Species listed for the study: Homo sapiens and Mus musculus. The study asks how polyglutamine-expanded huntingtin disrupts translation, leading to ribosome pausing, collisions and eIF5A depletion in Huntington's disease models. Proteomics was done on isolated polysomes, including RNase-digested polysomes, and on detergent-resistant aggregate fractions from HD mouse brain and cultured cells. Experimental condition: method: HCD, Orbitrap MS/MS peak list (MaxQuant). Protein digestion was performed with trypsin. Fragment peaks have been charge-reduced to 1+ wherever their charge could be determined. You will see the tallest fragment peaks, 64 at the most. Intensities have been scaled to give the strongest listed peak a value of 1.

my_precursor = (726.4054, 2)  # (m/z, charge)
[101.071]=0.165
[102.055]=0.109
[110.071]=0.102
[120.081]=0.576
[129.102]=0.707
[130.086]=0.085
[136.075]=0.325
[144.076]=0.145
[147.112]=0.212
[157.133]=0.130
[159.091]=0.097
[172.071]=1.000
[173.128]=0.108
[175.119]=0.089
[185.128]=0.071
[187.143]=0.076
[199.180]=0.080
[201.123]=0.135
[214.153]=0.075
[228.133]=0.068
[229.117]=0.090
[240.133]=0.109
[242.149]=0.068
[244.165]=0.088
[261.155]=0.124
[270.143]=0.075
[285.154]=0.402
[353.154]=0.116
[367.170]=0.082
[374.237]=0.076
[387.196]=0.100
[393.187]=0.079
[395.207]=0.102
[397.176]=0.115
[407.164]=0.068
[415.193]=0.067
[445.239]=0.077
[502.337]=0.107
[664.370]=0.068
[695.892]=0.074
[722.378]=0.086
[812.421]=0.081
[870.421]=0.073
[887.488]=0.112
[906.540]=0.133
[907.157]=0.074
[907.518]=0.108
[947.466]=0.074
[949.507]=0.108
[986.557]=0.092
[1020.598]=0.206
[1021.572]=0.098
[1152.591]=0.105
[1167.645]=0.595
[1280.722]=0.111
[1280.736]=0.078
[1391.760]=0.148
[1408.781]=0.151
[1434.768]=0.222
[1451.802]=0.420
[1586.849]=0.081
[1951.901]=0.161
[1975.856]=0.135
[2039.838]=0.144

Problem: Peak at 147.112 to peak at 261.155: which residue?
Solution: Difference 114.043, in line with asparagine (N) (residue mass 114.043).

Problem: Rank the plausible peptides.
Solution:
#1 [+43.0058]-QIFNGTFVKLNK (confidence 90%)

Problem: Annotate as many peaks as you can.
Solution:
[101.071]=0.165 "Q immonium"
[102.055]=0.109 "n/a"
[110.071]=0.102 "n/a"
[120.081]=0.576 "F immonium"
[129.102]=0.707 "y1-H2O"
[130.086]=0.085 "y1-NH3"
[136.075]=0.325 "n/a"
[144.076]=0.145 "a1"
[147.112]=0.212 "y1"
[157.133]=0.130 "n/a"
[159.091]=0.097 "n/a"
[172.071]=1.000 "b1"
[173.128]=0.108 "n/a"
[175.119]=0.089 "n/a"
[185.128]=0.071 "n/a"
[187.143]=0.076 "n/a"
[199.180]=0.080 "n/a"
[201.123]=0.135 "n/a"
[214.153]=0.075 "n/a"
[228.133]=0.068 "n/a"
[229.117]=0.090 "n/a"
[240.133]=0.109 "n/a"
[242.149]=0.068 "n/a"
[244.165]=0.088 "n/a"
[261.155]=0.124 "y2"
[270.143]=0.075 "n/a"
[285.154]=0.402 "b2"
[353.154]=0.116 "n/a"
[367.170]=0.082 "n/a"
[374.237]=0.076 "y3"
[387.196]=0.100 "n/a"
[393.187]=0.079 "n/a"
[395.207]=0.102 "n/a"
[397.176]=0.115 "n/a"
[407.164]=0.068 "n/a"
[415.193]=0.067 "b3-NH3"
[445.239]=0.077 "n/a"
[502.337]=0.107 "y4"
[664.370]=0.068 "n/a"
[695.892]=0.074 "n/a"
[722.378]=0.086 "n/a"
[812.421]=0.081 "n/a"
[870.421]=0.073 "n/a"
[887.488]=0.112 "n/a"
[906.540]=0.133 "y8"
[907.157]=0.074 "n/a"
[907.518]=0.108 "n/a"
[947.466]=0.074 "n/a"
[949.507]=0.108 "n/a"
[986.557]=0.092 "n/a"
[1020.598]=0.206 "n/a"
[1021.572]=0.098 "n/a"
[1152.591]=0.105 "n/a"
[1167.645]=0.595 "y10"
[1280.722]=0.111 "n/a"
[1280.736]=0.078 "y11"
[1391.760]=0.148 "n/a"
[1408.781]=0.151 "n/a"
[1434.768]=0.222 "n/a"
[1451.802]=0.420 "prec"
[1586.849]=0.081 "n/a"
[1951.901]=0.161 "n/a"
[1975.856]=0.135 "n/a"
[2039.838]=0.144 "n/a"

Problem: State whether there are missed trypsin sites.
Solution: Yes, 1: after K9.

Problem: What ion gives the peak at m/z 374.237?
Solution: What appears at m/z 374.237 is y3, namely the last 3 residues (LNK), charge 1+.

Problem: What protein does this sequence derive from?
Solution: Large ribosomal subunit protein uL30 (RPL7, P18124, Homo sapiens), residues 116 to 127 (other genes whose proteins hold it: 1).

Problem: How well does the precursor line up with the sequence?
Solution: The m/z calculates to 726.4039, so the error is +2.1 ppm.